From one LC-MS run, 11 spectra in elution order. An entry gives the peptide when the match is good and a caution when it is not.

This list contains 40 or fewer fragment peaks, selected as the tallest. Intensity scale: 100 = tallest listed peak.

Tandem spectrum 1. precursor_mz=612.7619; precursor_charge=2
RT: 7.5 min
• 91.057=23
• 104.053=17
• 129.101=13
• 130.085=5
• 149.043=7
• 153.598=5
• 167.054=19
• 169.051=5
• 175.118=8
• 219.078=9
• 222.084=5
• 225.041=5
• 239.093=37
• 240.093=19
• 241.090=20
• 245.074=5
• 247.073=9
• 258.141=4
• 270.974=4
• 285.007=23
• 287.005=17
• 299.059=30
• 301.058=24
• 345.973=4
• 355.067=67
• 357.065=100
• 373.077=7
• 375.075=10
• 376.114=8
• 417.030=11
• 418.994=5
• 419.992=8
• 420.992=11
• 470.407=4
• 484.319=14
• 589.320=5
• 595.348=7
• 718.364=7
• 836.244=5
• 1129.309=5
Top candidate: MDEMEEGKQK (confidence 90%)
Interpreted peaks:
imm(M)	104.053
y1-H2O	129.101
y1-NH3	130.085
a2	219.078
b2	247.073
y2-NH3	258.141
b3	376.114
y5	589.320
y6	718.364

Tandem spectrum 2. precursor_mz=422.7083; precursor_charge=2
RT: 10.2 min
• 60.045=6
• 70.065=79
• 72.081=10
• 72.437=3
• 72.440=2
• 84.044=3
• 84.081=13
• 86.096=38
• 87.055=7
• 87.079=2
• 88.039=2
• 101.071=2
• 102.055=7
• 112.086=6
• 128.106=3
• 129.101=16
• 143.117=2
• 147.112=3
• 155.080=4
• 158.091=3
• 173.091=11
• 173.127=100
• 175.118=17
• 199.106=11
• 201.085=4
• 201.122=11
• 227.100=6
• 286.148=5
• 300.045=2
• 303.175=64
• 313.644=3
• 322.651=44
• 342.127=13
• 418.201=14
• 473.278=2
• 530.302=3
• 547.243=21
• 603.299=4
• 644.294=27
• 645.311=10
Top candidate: SLPEDQR (confidence 99%)
Interpreted peaks:
a1	60.045
imm(P)	70.065
imm(E-H2O)	84.044
imm(L/I)	86.096
imm(D)	88.039
imm(Q)	101.071
imm(E)	102.055
imm(R-NH3)	112.086
y1-NH3	158.091
a2	173.127
y1	175.118
int PE-CO	199.106
b2	201.122
int PE	227.100
y2-NH3	286.148
y2	303.175
y5-H2O++	313.644
y5++	322.651
int PED	342.127
y3	418.201
y4	547.243
y5	644.294

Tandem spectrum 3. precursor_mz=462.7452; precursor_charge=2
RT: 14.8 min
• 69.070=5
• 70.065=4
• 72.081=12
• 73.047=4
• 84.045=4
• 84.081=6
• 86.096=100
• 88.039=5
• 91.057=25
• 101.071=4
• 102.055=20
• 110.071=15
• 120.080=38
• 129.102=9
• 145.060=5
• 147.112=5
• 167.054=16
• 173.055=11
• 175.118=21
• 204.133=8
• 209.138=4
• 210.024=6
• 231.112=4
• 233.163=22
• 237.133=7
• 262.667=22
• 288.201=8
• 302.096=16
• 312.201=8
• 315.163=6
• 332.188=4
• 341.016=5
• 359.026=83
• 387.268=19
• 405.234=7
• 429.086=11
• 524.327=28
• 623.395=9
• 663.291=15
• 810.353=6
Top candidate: DGEVHVIR (confidence 99%)
Interpreted peaks:
imm(V)	72.081
imm(E-H2O)	84.045
imm(L/I)	86.096
a1	88.039
imm(E)	102.055
imm(H)	110.071
a2	145.060
b2	173.055
y1	175.118
int VH-CO	209.138
int VH	237.133
y4++	262.667
y2	288.201
b3	302.096
y5++	312.201
y3	387.268
y7++	405.234
y4	524.327
y5	623.395

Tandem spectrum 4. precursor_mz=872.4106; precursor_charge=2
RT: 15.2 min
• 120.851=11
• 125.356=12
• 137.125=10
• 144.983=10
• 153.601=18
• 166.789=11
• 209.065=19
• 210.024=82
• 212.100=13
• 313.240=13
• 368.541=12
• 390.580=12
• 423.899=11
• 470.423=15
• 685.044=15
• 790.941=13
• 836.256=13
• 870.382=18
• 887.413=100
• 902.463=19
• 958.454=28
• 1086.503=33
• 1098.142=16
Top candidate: AASATGAQGAAPGGNGAGETK (confidence 60%); or other (confidence 40%)
Interpreted peaks:
b3-H2O	212.100
y10-NH3	870.382
y10	887.413
y11	958.454
y13	1086.503

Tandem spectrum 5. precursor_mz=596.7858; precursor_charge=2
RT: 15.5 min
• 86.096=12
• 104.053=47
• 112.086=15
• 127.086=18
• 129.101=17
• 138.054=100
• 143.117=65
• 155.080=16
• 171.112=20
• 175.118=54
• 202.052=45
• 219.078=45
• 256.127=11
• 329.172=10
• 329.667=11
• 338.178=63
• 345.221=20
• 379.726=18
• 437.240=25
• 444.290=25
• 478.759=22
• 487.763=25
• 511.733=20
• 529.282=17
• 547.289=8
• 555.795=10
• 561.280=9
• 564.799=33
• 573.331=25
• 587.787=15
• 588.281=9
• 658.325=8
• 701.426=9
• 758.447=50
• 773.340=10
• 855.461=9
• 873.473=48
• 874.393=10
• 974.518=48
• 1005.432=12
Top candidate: GIMTDQESRR (confidence 90%)
Interpreted peaks:
imm(L/I)	86.096
imm(M)	104.053
imm(R-NH3)	112.086
a2	143.117
b2	171.112
y1	175.118
y5-H2O++	329.172
y5-NH3++	329.667
y5++	338.178
y8++	511.733
y4-H2O	529.282
y4	547.289
y5-NH3	658.325
y7-NH3	874.393
y8-NH3	1005.432

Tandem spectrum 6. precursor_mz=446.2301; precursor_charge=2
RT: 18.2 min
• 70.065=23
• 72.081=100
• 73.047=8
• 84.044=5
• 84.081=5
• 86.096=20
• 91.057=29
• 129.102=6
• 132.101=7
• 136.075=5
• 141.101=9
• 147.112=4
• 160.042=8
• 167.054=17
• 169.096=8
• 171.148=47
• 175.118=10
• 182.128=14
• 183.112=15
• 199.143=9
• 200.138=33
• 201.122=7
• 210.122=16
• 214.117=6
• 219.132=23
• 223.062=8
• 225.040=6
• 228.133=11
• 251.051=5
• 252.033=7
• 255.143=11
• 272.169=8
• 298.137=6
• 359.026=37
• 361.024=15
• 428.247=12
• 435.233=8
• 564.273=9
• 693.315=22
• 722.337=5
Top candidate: VVEEYPR (confidence 99%)
Interpreted peaks:
imm(P)	70.065
imm(V)	72.081
imm(E-H2O)	84.044
imm(Y)	136.075
a2	171.148
y1	175.118
b2	199.143
y2-NH3	255.143
y2	272.169
y3	435.233
y4	564.273
y5	693.315

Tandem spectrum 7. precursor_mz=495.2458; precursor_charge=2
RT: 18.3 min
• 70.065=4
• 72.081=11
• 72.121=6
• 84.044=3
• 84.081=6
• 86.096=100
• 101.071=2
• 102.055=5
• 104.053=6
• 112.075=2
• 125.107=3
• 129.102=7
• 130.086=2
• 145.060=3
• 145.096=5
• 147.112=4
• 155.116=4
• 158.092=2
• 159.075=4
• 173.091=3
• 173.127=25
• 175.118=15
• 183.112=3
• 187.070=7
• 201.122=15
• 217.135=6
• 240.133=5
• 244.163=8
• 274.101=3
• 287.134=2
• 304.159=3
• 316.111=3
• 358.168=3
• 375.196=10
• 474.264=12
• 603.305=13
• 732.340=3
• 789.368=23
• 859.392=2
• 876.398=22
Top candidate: LSGEEVAER (confidence 99%)
Interpreted peaks:
imm(V)	72.081
imm(E-H2O)	84.044
imm(L/I)	86.096
imm(E)	102.055
int SG	145.060
y1-NH3	158.092
int GE-CO	159.075
a2	173.127
y1	175.118
b2-H2O	183.112
int GE	187.070
b2	201.122
b3-H2O	240.133
int SGE	274.101
y2-NH3	287.134
y2	304.159
int GEE	316.111
y3-NH3	358.168
y3	375.196
y4	474.264
y5	603.305
y6	732.340
y7	789.368
y8	876.398

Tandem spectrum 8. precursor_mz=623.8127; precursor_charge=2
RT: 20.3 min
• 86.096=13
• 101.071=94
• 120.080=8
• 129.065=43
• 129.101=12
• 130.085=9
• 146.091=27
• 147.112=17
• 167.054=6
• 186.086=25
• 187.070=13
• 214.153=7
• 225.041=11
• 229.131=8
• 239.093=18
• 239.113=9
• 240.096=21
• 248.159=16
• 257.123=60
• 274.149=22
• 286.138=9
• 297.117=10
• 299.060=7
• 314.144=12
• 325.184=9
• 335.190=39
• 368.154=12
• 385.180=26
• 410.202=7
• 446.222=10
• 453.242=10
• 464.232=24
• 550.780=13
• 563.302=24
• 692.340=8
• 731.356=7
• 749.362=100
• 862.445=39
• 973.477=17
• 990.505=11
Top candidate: AGQQIGEVESTK (confidence 99%)
Interpreted peaks:
imm(L/I)	86.096
a2	101.071
b2	129.065
y1-H2O	129.101
y1-NH3	130.085
y1	147.112
int GQ	186.086
int GE	187.070
b3-H2O	239.113
b3-NH3	240.096
y2	248.159
b3	257.123
int GEV	286.138
int GQQ	314.144
y3	335.190
b4-NH3	368.154
b4	385.180
y4-H2O	446.222
y4	464.232
y10-H2O++	550.780
y5	563.302
y6	692.340
y7-H2O	731.356
y7	749.362
y8	862.445
y9-NH3	973.477
y9	990.505

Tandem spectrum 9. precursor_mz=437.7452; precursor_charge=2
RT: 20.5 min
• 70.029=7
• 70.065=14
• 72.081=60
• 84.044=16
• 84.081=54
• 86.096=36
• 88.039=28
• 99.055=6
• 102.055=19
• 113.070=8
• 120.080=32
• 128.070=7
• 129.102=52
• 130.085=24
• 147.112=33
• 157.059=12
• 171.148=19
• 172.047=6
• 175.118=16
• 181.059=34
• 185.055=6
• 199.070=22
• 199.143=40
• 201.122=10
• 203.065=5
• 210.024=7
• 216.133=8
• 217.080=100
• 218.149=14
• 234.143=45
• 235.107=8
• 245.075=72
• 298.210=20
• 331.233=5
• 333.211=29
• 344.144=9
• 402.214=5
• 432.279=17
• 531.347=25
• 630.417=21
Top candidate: DEVVVVSK (confidence 99%)
Interpreted peaks:
imm(V)	72.081
imm(E-H2O)	84.044
imm(K-NH3)	84.081
a1	88.039
imm(E)	102.055
y1-H2O	129.102
y1-NH3	130.085
y1	147.112
int VV-CO	171.148
int VV	199.143
y2-H2O	216.133
a2	217.080
y2	234.143
b2	245.075
int VVV	298.210
y3	333.211
b3	344.144
y4	432.279
y5	531.347
y6	630.417

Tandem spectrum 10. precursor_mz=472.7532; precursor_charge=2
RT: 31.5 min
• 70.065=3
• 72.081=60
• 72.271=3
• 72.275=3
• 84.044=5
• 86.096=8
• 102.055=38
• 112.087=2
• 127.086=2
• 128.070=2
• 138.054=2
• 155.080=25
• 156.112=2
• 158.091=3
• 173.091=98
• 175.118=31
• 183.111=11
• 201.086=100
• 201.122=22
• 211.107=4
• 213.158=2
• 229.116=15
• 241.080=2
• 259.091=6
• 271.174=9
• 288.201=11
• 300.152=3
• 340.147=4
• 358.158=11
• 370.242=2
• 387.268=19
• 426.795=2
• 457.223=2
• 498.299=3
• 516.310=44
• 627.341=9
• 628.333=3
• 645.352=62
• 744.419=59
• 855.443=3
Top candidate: AEVEEVLR (confidence 99%)
Interpreted peaks:
imm(V)	72.081
imm(E-H2O)	84.044
imm(L/I)	86.096
imm(E)	102.055
imm(R-NH3)	112.087
y1-NH3	158.091
a2	173.091
y1	175.118
b2	201.086
int EV-CO	201.122
int EV-H2O	211.107
int VL	213.158
int EV	229.116
int EE-H2O	241.080
int EE	259.091
y2-NH3	271.174
y2	288.201
b3	300.152
int EVE-H2O	340.147
int EVE	358.158
y3-NH3	370.242
y3	387.268
int VEEV	457.223
y4-H2O	498.299
y4	516.310
y5-H2O	627.341
y5	645.352
y6	744.419
y7-H2O	855.443

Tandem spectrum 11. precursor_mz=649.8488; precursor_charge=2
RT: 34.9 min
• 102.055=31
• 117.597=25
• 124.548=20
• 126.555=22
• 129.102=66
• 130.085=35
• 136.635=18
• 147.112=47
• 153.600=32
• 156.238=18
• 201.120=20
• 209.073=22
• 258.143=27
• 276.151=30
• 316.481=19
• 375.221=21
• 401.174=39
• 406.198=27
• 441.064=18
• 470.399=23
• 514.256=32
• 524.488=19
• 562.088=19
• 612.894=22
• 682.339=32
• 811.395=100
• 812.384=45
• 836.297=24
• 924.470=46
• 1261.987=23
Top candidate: REDIPAEIVEK (confidence 99%)
Interpreted peaks:
imm(E)	102.055
y1-H2O	129.102
y1-NH3	130.085
y1	147.112
y2-H2O	258.143
y2	276.151
y3	375.221
b3	401.174
b7++	406.198
b4	514.256
b6	682.339
b7	811.395
b8	924.470

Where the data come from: Origin (species): Nitrospira moscoviensis. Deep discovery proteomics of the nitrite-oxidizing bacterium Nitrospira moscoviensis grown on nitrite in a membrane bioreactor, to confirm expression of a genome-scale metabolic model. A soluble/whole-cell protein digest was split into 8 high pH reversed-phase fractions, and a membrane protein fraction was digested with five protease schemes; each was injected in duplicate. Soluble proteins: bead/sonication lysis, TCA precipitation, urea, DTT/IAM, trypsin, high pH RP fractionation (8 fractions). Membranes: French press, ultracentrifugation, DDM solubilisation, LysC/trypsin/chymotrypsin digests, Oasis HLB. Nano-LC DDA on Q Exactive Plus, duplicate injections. Experimental condition: run type: fraction series; strain: M-1; genome: NZ_CP011801.1; material: cells; medium: NOB mineral salts medium with nitrite; setting: membrane bioreactor, steady state; extract: soluble protein fraction, high pH reversed-phase fractionated; fraction: high pH fraction 1. Proteins were proteolysed with trypsin.